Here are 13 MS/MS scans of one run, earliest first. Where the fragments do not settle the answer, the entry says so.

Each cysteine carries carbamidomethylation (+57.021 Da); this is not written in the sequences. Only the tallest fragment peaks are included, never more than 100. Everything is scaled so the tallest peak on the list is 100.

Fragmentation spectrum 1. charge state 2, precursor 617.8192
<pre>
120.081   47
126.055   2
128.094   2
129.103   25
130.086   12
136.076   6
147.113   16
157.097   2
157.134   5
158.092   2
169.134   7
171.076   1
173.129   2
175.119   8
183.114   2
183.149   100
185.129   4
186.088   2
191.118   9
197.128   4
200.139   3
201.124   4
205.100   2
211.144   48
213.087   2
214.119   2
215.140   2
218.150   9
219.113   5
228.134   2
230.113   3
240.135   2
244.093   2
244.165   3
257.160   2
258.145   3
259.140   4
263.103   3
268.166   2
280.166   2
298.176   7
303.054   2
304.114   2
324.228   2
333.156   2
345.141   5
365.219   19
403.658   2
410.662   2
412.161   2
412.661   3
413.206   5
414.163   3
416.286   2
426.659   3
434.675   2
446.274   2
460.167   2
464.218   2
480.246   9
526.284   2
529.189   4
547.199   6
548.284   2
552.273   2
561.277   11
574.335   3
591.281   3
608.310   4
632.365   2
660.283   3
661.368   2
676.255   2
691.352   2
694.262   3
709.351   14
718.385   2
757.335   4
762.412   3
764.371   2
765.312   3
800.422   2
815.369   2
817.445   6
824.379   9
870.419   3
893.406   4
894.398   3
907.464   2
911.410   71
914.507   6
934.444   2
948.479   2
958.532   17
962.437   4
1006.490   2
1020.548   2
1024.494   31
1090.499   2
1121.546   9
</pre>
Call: LPISDTQDFAK [75%]
What each peak is: 183.149 is a2 | 911.410 is y8 | 211.144 is b2 | 120.081 is Imm-F | 1024.494 is y9 | 129.103 is y1-H2O | 365.219 is y3 | 147.113 is y1 | 709.351 is y6 | 130.086 is y1-NH3 | 561.277 is y10++ | 824.379 is y7 | 218.150 is y2 | 480.246 is y4 | 1121.546 is y10 | 191.118 is internal FA-CO | 298.176 is internal PIS | 219.113 is internal FA | 413.206 is internal PISD | 345.141 is internal DTQ | 201.124 is y2-NH3 | 608.310 is y5 | 893.406 is y8-H2O | 870.419 is b8 | 230.113 is internal TQ | 200.139 is y2-H2O | 591.281 is y5-NH3 | 263.103 is internal DF | 244.093 is internal QD | 552.273 is y10-H2O++ | 304.114 is internal SDT | 324.228 is b3 | 1006.490 is y9-H2O | 460.167 is internal DTQD | 280.166 is internal PIS-H2O | 526.284 is b5

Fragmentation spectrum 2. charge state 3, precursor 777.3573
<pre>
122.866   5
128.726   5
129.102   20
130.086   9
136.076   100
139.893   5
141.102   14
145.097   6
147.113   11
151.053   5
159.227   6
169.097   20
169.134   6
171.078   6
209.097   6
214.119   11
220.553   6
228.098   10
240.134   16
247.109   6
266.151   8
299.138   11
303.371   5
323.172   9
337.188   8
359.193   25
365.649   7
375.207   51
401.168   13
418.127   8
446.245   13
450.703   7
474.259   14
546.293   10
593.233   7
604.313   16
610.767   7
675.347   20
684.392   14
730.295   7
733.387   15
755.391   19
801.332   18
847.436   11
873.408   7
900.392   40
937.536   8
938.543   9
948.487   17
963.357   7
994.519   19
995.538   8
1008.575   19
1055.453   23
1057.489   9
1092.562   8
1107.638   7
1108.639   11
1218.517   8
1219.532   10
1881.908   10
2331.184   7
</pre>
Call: YGENPHQSAAYYTATAGTAPMK via the M+1 peak [90%]
Calculated monoisotopic mass: 2328.0481 Da
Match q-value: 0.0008
Order taken from the database: Y1-A10, A14-T15, G17-T18, P20-M21
What each peak is: 136.076 is Imm-Y | 375.207 is y3 | 1055.453 is b10 | 675.347 is y7 | 129.102 is y1-H2O | 948.487 is y10 | 604.313 is y6 | 446.245 is y4 | 147.113 is y1 | 847.436 is y9 | 130.086 is y1-NH3 | 1218.517 is b11

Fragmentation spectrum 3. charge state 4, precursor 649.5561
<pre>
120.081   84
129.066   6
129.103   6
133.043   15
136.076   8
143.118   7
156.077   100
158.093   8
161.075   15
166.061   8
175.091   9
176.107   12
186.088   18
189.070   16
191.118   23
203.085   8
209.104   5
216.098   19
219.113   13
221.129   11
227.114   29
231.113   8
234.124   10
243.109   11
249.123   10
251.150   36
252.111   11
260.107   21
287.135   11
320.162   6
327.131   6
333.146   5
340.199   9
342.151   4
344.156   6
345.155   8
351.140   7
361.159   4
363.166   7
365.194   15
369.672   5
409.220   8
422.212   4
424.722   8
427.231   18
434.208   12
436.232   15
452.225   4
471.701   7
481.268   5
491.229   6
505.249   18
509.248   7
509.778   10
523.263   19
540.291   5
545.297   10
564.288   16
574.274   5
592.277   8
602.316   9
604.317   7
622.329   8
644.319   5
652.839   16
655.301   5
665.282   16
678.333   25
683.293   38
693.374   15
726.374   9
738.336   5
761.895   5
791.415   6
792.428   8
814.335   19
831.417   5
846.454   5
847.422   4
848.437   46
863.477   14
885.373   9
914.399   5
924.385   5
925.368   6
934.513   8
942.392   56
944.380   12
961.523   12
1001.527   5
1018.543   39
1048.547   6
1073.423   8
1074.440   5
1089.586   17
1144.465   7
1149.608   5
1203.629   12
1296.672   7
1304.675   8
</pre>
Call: LHNASCMAGMAFTNAGLGINHSLAH [99%]
Calculated monoisotopic mass: 2594.1941 Da
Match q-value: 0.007
Peptide ends: one end was not made by the enzyme
Order taken from the database: L1-H2
What each peak is: 156.077 is y1 | 120.081 is Imm-F | 942.392 is b9 | 848.437 is y8 | 1018.543 is y10 | 683.293 is b6 | 251.150 is b2 | 227.114 is y2 | 678.333 is y6 | 191.118 is internal AF-CO | 260.107 is internal MAG | 814.335 is b7 | 523.263 is b5 | 216.098 is internal TN | 505.249 is b5-H2O | 186.088 is internal NA | 427.231 is y4 | 1089.586 is y11 | 564.288 is y5 | 652.839 is y13++ | 665.282 is b6-H2O | 189.070 is internal GM | 365.194 is b3 | 133.043 is Imm-C(cam) | 161.075 is internal GM-CO | 436.232 is b4 | 219.113 is internal AF | 1203.629 is y12 | 961.523 is y9 | 252.111 is internal HN | 243.109 is internal NAG | 287.135 is internal TNA | 221.129 is internal FT-CO | 545.297 is y11++ | 249.123 is internal FT | 509.778 is y10++ | 602.316 is y12++ | 885.373 is b8 | 726.374 is y14++ | 175.091 is internal MA-CO | 340.199 is y3 | 203.085 is internal MA | 1304.675 is y13 | 409.220 is y4-H2O | 231.113 is internal FT-H2O | 158.093 is internal NA-CO | 345.155 is internal FTN-H2O | 424.722 is y8++ | 1073.423 is b10 | 1144.465 is b11 | 363.166 is internal FTN | 471.701 is b9++ | 344.156 is internal TNAG | 925.368 is b9-NH3 | 129.066 is internal AG | 320.162 is internal AFT | 791.415 is y7 | 209.104 is y2-H2O | 831.417 is y8-NH3 | 481.268 is y9++ | 914.399 is a9 | 644.319 is y13-NH3++ | 333.146 is b6-H2O++ | 1001.527 is y10-NH3 | 761.895 is y15++ | 655.301 is a6 | 924.385 is b9-H2O | 342.151 is b6++ | 422.212 is internal GINH | 452.225 is internal INHS

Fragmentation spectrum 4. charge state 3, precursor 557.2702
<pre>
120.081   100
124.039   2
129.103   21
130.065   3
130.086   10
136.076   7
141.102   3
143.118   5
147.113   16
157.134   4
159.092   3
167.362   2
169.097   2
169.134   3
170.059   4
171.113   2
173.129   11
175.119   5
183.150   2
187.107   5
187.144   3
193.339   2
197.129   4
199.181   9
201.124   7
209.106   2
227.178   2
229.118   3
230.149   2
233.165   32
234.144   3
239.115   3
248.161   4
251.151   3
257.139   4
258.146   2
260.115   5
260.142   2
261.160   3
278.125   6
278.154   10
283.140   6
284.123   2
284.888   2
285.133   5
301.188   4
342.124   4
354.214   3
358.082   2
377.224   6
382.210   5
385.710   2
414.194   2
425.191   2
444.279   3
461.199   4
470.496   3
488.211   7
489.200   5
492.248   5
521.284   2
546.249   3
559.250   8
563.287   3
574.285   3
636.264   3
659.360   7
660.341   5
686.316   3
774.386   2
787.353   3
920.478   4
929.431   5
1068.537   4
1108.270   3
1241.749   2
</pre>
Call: FIGM[Oxidation]HFFNPAN[Deamidated]VMK [98%]
Calculated monoisotopic mass: 1668.7793 Da
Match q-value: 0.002
Order taken from the database: F1-I2, G3-F7
What each peak is: 120.081 is Imm-F | 233.165 is a2 | 129.103 is y1-H2O | 147.113 is y1 | 130.086 is y1-NH3 | 278.154 is y2 | 283.140 is internal NPA | 377.224 is y3 | 143.118 is internal IG-CO | 285.133 is internal HF | 492.248 is y4 | 660.341 is y6 | 342.124 is internal GM[Oxidation]H | 257.139 is internal HF-CO | 261.160 is b2 | 141.102 is internal PA-CO | 563.287 is y5 | 546.249 is internal HFFN | 169.097 is internal PA | 260.142 is y2-H2O | 774.386 is y7 | 284.123 is internal PAN[Deamidated] | 171.113 is internal IG

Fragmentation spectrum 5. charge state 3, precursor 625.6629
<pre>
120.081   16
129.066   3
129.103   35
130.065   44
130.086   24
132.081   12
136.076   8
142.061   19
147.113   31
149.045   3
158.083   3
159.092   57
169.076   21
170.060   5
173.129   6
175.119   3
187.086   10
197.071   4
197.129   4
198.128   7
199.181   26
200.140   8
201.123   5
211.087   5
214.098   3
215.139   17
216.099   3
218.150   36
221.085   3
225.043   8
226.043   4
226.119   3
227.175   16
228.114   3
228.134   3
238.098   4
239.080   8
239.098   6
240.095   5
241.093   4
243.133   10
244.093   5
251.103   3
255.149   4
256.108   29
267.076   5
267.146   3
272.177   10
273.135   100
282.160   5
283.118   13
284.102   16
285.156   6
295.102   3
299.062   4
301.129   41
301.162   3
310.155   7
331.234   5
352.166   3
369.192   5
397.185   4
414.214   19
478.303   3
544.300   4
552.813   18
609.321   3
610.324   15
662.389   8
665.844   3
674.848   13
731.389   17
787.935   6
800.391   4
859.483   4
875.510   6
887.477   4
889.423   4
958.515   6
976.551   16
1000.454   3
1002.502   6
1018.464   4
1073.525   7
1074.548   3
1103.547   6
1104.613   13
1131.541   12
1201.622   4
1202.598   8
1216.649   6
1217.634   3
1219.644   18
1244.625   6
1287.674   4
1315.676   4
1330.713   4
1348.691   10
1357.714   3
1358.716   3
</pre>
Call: NWILEN[Deamidated]QTGRPSFIAK [98%]
Calculated monoisotopic mass: 1873.9686 Da
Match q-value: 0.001
Order taken from the database: N1-W2, G9-R10, P11-S12
What each peak is: 273.135 is a2 | 159.092 is Imm-W | 301.129 is b2 | 218.150 is y2 | 129.103 is y1-H2O | 147.113 is y1 | 199.181 is internal IL-CO | 130.086 is y1-NH3 | 414.214 is b3 | 552.813 is y10++ | 1219.644 is y11 | 731.389 is y13++ | 215.139 is internal LE-CO | 976.551 is y9 | 227.175 is internal IL | 120.081 is Imm-F | 284.102 is b2-NH3 | 610.324 is y11++ | 1104.613 is y10 | 674.848 is y12++ | 283.118 is b2-H2O | 1348.691 is y12 | 243.133 is internal LE | 662.389 is y6 | 200.140 is y2-H2O | 787.935 is y14++ | 875.510 is y8 | 244.093 is internal N[Deamidated]Q | 331.234 is y3 | 201.123 is y2-NH3 | 544.300 is y10-NH3++ | 397.185 is b3-NH3 | 478.303 is y4 | 216.099 is internal N[Deamidated]Q-CO | 665.844 is y12-H2O++

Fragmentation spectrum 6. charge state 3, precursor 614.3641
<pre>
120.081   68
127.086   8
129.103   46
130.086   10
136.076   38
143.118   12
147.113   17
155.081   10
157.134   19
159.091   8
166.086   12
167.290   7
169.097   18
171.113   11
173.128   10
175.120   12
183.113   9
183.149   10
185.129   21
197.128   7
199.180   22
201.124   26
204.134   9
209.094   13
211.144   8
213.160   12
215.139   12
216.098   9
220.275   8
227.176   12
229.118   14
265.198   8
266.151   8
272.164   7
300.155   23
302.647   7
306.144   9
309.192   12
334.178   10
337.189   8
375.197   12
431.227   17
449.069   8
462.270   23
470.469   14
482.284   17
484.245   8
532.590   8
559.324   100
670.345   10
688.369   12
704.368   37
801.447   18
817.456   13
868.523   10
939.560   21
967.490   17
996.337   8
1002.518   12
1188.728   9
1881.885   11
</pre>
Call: LKGQILSGAAVLEPPAFK via the M+2 peak [90%]
Calculated monoisotopic mass: 1838.0666 Da
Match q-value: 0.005
Order taken from the database: L1-A9, A16-F17
What each peak is: 559.324 is y5 | 120.081 is Imm-F | 129.103 is y1-H2O | 462.270 is y4 | 939.560 is b10 | 801.447 is y7 | 147.113 is y1 | 688.369 is y6 | 130.086 is y1-NH3 | 868.523 is b9 | 183.113 is y3++ | 216.098 is internal SGA | 266.151 is internal PPA

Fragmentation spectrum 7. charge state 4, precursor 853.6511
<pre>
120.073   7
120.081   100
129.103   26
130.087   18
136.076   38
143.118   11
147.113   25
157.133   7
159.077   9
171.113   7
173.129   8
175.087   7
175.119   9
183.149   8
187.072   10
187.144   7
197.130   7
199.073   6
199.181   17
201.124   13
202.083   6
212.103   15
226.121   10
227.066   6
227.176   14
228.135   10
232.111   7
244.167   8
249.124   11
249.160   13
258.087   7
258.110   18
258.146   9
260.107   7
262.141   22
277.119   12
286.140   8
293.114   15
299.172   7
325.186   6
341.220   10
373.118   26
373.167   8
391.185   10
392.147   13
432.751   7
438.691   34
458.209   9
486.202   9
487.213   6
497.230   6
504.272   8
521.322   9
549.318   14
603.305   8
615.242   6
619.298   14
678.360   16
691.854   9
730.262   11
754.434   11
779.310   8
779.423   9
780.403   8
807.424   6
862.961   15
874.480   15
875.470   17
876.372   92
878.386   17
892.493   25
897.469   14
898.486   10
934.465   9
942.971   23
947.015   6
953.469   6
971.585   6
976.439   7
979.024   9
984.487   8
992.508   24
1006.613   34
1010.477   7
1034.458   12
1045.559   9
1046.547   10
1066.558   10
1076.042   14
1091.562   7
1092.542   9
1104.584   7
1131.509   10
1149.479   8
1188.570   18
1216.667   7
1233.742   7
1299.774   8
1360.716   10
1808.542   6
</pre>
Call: LLNAHETLPNLSNHGICVFEDGTPCDLEDK via the M+3 peak [99%]
Calculated monoisotopic mass: 3407.5762 Da
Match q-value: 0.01
Order taken from the database: A4-H5, T7-L8, P9-L11, S12-I16, F19-E20, G22-T23, P24-C25
What each peak is: 120.081 is Imm-F | 876.372 is y7 | 438.691 is y7++ | 373.118 is internal PCD | 129.103 is y1-H2O | 147.113 is y1 | 892.493 is b8 | 992.508 is b18++ | 942.971 is b17++ | 262.141 is y2 | 130.087 is y1-NH3 | 199.181 is a2 | 875.470 is b8-NH3 | 678.360 is b6 | 862.961 is b16++ | 874.480 is b8-H2O | 212.103 is internal PN | 227.176 is b2 | 619.298 is y5 | 549.318 is b5 | 201.124 is internal LS | 392.147 is internal FED | 277.119 is internal FE | 1034.458 is y9 | 143.118 is internal GI-CO | 249.124 is internal FE-CO | 341.220 is b3 | 228.135 is internal LN | 391.185 is y3 | 934.465 is b17-NH3++ | 486.202 is internal PCDL | 521.322 is a5 | 159.077 is internal GT | 373.167 is y3-H2O | 504.272 is y4 | 173.129 is internal LS-CO | 1149.479 is y10 | 171.113 is internal GI | 260.107 is internal CV | 232.111 is internal CV-CO | 1216.667 is b11 | 299.172 is internal LNA | 325.186 is internal LPN | 202.083 is internal SN

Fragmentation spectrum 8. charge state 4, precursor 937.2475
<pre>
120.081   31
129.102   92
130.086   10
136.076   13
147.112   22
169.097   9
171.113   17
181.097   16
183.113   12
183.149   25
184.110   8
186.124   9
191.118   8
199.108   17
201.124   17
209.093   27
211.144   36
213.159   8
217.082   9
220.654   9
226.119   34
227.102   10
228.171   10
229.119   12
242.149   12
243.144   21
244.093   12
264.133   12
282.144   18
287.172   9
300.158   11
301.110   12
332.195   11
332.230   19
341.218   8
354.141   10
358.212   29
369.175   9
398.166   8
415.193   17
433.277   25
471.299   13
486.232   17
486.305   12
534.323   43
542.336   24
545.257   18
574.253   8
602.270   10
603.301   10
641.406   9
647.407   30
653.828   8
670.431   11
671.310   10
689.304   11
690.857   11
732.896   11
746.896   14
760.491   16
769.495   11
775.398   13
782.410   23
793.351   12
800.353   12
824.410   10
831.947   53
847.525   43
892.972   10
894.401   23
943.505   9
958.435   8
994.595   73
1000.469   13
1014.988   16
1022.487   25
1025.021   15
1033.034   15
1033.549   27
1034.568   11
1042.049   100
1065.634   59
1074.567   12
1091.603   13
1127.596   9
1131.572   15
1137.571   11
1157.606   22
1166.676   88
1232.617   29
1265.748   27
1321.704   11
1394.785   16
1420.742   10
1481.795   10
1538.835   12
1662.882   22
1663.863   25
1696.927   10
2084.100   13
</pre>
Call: NKGDASGYTKPLFIAVPTTSGTGSE[Methyl]VTSFSIITTGVK [30%]
What each peak is: 129.102 is y1-H2O | 831.947 is b16++ | 226.119 is b2-NH3 | 120.081 is Imm-F | 1232.617 is b12 | 358.212 is internal PLF | 1033.549 is y21-H2O++ | 1022.487 is b10 | 542.336 is internal PLFIA | 782.410 is b15++ | 894.401 is b9 | 1662.882 is b16 | 147.112 is y1 | 243.144 is b2 | 282.144 is internal PTT-H2O | 545.257 is internal PTTSGT | 415.193 is b4 | 486.232 is b5 | 1025.021 is b20++ | 746.896 is b14++ | 136.076 is Imm-Y | 471.299 is internal PLFI | 2084.100 is y21 | 244.093 is internal GDA | 486.305 is internal KPLF | 793.351 is b8 | 300.158 is internal PTT | 332.195 is internal FIA | 732.896 is y14-H2O++ | 1034.568 is y10-H2O | 130.086 is y1-NH3 | 228.171 is y2-H2O | 892.972 is y18++ | 1127.596 is y23++ | 641.406 is internal PLFIAV | 943.505 is y19++ | 398.166 is b4-NH3

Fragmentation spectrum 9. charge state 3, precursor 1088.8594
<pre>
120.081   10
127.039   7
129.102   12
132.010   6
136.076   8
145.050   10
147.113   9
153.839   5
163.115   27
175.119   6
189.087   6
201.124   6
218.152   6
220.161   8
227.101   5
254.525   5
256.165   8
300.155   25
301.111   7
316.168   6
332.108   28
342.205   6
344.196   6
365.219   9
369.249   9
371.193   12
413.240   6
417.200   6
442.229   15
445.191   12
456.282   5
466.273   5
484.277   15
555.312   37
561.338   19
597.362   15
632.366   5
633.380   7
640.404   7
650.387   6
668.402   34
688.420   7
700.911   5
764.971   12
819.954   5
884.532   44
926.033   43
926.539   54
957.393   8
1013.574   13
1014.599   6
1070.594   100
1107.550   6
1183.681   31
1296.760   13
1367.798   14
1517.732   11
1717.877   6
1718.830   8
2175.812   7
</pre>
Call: SEDLLEEQNFRPSSIPSPESCEVAPVFAK via the M+2 peak [85%]
Calculated monoisotopic mass: 3261.5500 Da
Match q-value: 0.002
Order taken from the database: S1-D3, L5-S13, S14-I15, P16-E19, S20-V23, P25-V26
What each peak is: 332.108 is b3 | 561.338 is y5 | 129.102 is y1-H2O | 445.191 is b4 | 1517.732 is y14 | 120.081 is Imm-F | 147.113 is y1 | 365.219 is y3 | 417.200 is a4 | 189.087 is a2 | 201.124 is y2-NH3 | 1107.550 is y10 | 1717.877 is y16 | 218.152 is y2 | 632.366 is y6

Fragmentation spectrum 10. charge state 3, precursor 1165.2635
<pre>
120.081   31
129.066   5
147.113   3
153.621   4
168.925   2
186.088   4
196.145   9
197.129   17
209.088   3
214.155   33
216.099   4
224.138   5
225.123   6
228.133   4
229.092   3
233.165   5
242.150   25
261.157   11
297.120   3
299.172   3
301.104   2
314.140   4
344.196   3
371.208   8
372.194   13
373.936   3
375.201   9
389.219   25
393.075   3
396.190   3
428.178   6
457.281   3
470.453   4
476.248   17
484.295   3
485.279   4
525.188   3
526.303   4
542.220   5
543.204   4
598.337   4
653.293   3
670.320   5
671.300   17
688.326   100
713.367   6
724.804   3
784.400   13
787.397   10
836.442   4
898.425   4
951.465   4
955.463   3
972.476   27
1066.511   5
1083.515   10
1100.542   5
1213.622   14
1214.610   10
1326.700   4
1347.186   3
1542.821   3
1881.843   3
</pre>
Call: QLFLNNASIEQEHLNSINTILQGQVPDTNNK via the M+1 peak [70%]; QLFLNNASIEQEHLN[Deamidated]SINTILQGQVPDTNNK [10%]; QLFLNNASIEQEHLNSIN[Deamidated]TILQGQVPDTNNK [5%]
A deamidated peptide is hard to tell from a heavier isotope of the unmodified one.
What each peak is for the leading candidate: 688.326 is y6 | 214.155 is a2 | 120.081 is Imm-F | 972.476 is y9 | 242.150 is b2 | 389.219 is b3 | 197.129 is internal VP | 671.300 is y6-NH3 | 476.248 is y4 | 1213.622 is y11 | 784.400 is b7-NH3 | 372.194 is b3-NH3 | 261.157 is y2 | 787.397 is y7 | 1083.515 is y10-NH3 | 375.201 is y3 | 371.208 is b3-H2O | 225.123 is b2-NH3 | 713.367 is b6-NH3 | 428.178 is internal PDTN | 1100.542 is y10 | 670.320 is y6-H2O | 224.138 is b2-H2O | 542.220 is internal PDTNN | 216.099 is internal NT | 598.337 is b5-H2O | 485.279 is b4-NH3 | 1326.700 is y12 | 186.088 is internal NA | 898.425 is y8-NH3 | 228.133 is internal LN | 484.295 is b4-H2O | 299.172 is internal LQG | 229.092 is internal NN | 147.113 is y1

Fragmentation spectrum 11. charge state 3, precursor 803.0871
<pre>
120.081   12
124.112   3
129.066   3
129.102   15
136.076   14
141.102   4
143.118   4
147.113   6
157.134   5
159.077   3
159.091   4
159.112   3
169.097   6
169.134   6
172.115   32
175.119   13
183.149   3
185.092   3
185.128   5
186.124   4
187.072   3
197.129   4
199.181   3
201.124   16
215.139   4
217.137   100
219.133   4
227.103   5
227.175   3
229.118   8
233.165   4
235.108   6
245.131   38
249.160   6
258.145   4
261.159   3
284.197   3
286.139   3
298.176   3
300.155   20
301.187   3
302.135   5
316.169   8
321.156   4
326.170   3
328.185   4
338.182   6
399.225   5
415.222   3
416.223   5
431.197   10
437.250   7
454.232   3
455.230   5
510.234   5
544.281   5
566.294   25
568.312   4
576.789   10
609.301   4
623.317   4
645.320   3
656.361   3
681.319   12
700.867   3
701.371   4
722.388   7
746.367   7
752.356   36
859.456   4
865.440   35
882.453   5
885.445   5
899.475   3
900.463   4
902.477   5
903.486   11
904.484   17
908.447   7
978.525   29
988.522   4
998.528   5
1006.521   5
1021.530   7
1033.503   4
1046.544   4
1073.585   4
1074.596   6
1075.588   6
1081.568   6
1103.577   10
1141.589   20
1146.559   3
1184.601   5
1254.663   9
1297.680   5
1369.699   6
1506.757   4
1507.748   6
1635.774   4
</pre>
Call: MLADIVKEHDLYLIADEVYR via the M+1 peak [99%]
Calculated monoisotopic mass: 2405.2301 Da
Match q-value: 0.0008
Order taken from the database: M1-L2, K7-E8
What each peak is: 217.137 is a2 | 245.131 is b2 | 752.356 is y6 | 865.440 is y7 | 978.525 is y8 | 566.294 is y4 | 1141.589 is y9 | 300.155 is internal LAD | 201.124 is internal DI-CO | 136.076 is Imm-Y | 175.119 is y1 | 681.319 is y5 | 431.197 is b4 | 576.789 is b10++ | 1254.663 is y10 | 229.118 is internal DI | 316.169 is b3 | 437.250 is y3 | 1507.748 is y12 13C | 1081.568 is y18++ | 338.182 is y2 | 1369.699 is y11 | 185.128 is internal LA | 157.134 is internal LA-CO | 510.234 is internal KEHD | 544.281 is b5 | 399.225 is internal ADIV | 882.453 is y14++ | 321.156 is y2-NH3 | 1506.757 is y12 | 258.145 is internal KE | 988.522 is y16++ | 328.185 is internal DIV | 187.072 is internal AD | 199.181 is internal LI-CO | 227.175 is internal LI | 159.077 is internal AD-CO

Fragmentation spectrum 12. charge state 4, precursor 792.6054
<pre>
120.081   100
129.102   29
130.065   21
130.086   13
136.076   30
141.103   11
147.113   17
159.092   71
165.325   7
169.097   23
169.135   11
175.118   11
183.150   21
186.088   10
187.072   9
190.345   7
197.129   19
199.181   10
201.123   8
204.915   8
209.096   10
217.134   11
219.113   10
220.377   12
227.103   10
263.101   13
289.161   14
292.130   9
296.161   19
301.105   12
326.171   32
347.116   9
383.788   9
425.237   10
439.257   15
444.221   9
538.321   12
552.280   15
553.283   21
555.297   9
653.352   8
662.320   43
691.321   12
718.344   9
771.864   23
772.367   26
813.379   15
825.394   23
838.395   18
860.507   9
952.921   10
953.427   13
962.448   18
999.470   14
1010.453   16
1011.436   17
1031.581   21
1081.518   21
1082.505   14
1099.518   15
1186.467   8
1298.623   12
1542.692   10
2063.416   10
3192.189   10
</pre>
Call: VPEVIDCWFDSGSMPFAQHHYPFENR via the M+2 peak [99%]
Calculated monoisotopic mass: 3164.3909 Da
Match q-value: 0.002
Order taken from the database: V1-P2, S11-M14, P15-F16, A17-Q18, P22-E24
What each peak is: 120.081 is Imm-F | 159.092 is Imm-W | 662.320 is y5 | 326.171 is b3 | 136.076 is Imm-Y | 772.367 is y12++ 13C | 825.394 is y6 | 771.864 is y12++ | 197.129 is b2 | 962.448 is y7 | 1010.453 is y17++ | 1099.518 is y8 | 439.257 is internal PEVI | 813.379 is b7 | 999.470 is b8 | 289.161 is y2 | 953.427 is y16++ 13C | 263.101 is internal FD | 538.321 is b5 | 1298.623 is y10 | 169.135 is a2 | 175.118 is y1 | 952.921 is y16++ | 425.237 is b4 | 227.103 is internal PE | 219.113 is internal FA | 347.116 is internal CW | 444.221 is internal PFAQ | 718.344 is internal PFAQHH | 653.352 is b6

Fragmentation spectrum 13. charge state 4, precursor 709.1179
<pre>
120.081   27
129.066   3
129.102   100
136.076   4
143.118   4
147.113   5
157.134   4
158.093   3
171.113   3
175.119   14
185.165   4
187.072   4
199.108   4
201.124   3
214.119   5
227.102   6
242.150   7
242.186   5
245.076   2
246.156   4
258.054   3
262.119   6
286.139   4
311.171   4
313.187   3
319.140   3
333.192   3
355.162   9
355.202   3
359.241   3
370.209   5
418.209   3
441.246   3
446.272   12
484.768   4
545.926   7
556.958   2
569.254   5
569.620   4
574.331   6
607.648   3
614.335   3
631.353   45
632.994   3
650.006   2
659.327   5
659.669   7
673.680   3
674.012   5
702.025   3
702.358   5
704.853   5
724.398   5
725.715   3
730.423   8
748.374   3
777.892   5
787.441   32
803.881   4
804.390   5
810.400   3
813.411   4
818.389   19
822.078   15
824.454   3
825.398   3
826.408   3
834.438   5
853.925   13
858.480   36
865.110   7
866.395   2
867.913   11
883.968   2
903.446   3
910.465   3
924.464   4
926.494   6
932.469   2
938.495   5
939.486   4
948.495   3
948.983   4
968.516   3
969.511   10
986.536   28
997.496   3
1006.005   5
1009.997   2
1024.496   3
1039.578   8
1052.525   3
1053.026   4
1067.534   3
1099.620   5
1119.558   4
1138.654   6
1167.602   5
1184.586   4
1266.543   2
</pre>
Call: none found

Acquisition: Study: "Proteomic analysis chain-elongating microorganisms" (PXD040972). A chain-elongating enrichment culture dominated by Clostridium kluyveri was grown in batch bioreactors with ethanol as the only substrate (or with added acetate or butyrate) to test whether the catabolic stoichiometry shifts, for example to direct ethanol-to-hexanoate conversion. Whole-cell shotgun proteomics compared biomass from the inoculum with samples taken at the start of later metabolic phases of the ethanol-only batch, each injected in technical replicate. Sample conditions: organism: Clostridium kluyveri-dominated enrichment culture; material: cell pellet; medium: mineral medium. The proteins underwent trypsin digestion. Data were collected with HCD fragmentation on Q Exactive.